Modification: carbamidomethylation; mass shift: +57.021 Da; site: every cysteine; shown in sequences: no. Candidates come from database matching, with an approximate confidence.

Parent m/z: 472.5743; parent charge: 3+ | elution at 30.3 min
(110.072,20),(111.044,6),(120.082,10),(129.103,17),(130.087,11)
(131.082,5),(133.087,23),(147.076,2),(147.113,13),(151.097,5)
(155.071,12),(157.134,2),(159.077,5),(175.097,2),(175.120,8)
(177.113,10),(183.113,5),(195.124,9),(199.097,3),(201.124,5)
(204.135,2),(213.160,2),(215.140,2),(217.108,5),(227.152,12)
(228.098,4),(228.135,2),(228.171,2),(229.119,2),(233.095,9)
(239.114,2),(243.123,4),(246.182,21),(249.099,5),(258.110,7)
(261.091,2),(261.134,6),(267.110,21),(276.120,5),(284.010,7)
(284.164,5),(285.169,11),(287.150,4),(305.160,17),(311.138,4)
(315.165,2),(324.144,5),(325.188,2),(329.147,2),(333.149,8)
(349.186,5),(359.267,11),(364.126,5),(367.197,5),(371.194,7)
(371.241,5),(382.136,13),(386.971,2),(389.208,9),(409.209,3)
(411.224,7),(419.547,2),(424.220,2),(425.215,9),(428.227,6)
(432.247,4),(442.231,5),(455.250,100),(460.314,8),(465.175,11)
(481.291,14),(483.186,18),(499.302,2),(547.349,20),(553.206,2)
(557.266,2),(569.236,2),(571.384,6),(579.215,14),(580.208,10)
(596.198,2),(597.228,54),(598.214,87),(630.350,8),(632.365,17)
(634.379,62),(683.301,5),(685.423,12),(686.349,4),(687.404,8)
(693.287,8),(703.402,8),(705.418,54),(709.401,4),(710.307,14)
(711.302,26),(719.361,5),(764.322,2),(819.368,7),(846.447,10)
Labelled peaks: 147.113 y1; 246.182 y2; 359.267 y3; 460.314 y4; 547.349 y5; 634.379 y6; 705.418 y7; 267.110 b2; 382.136 b3; 483.186 b4; 598.214 b5; 711.302 b6; 129.103 y1-18; 130.087 y1-17; 228.171 y2-18; 687.404 y7-18; 249.099 b2-18; 364.126 b3-18; 465.175 b4-18; 580.208 b5-18; 693.287 b6-18; 764.322 b7-18; 239.114 a2; 683.301 a6; 131.082 int. AS-28; 159.077 int. AS; 201.124 int. N(+0.98)L-28; 213.160 int. IV; 215.140 int. TI; 229.119 int. N(+0.98)L; 258.110 int. SST-18; 276.120 int. SST; 110.072 immonium H
Candidate: HEDTN(+0.98)LASSTIVK 99%
Mods: deamidation on N5
Chemical formula: C59H98N16O24
Bond coverage: 11 of 12
Protein match: Beta-arrestin-2 (ARRB2, P32121)
Location: 296-308
Measured neutral mass: 1414.701 Da
Stretches of unproven order: H1-E2
Looks chimeric with: RQPVLDFESGHK, charge 3, m/z 471.58; its peaks: 285.169 b2; 428.227 y4; 481.291 b4; 557.266 y5; 709.401 b6; 819.368 y7

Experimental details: The sample analysed here came from Homo sapiens. Digestion: trypsin. Frag. method: HCD.